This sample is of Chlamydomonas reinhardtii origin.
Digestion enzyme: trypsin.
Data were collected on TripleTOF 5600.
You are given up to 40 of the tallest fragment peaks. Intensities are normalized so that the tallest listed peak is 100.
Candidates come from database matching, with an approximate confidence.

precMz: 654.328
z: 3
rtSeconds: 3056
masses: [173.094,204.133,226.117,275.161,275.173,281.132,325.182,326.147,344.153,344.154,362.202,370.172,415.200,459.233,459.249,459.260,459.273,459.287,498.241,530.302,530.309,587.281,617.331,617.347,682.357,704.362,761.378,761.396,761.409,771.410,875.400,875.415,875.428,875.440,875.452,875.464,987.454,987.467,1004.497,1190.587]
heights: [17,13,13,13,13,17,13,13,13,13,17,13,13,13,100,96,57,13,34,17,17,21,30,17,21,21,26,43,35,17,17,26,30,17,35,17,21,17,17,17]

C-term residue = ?
Lysine, i.e. K.

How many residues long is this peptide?
23 residues.

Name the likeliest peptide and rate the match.
ATASGGAALASVENGSSAPSAGK
Estimated confidence: firm, 99%

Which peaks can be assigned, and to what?
459.260,y5
498.241,b7-18
617.331,y7
875.428,y10
761.378,y9
587.281,b8
682.357,b9-18
704.362,y8
987.454,y11-17
173.094,b2
362.202,y4
530.302,y6
771.410,b10
1190.587,y13
204.133,y2
226.117,b3-18
275.173,y3
370.172,b5-18

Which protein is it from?
2-isopropylmalate synthase (CHLRE_06g258733v5, A0A2K3DMI3), residues 657 to 679.

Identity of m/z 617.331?
That's y7 at m/z 617.331, in other words the last 7 residues (SAPSAGK), charge 1+.

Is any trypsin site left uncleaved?
Zero missed sites.

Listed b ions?
b2, b8 and b10.